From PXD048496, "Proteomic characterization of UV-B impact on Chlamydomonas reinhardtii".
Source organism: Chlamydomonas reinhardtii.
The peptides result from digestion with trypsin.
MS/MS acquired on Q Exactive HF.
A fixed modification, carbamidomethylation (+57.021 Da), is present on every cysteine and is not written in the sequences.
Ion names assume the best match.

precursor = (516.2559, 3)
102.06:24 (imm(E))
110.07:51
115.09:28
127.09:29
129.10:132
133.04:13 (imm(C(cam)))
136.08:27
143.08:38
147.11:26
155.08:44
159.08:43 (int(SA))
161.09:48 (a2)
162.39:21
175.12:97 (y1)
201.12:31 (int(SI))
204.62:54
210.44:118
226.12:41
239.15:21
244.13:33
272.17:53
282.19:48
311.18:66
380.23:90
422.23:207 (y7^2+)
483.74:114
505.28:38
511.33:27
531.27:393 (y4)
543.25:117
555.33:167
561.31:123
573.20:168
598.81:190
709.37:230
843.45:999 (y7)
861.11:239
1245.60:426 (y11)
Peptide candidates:
1. TSISAEDPSKPCVR 0.90
Modified residues: only the fixed ones
Calculated monoisotopic mass: 1545.7457 Da
Share of listed intensity explained: 49%
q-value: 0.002
Source protein: NADPH--hemoprotein reductase (CHLRE_01g039350v5, A0A2K3E7B7)
Residues: 43-56
Species: Chlamydomonas reinhardtii
Measured neutral mass: 1545.746 Da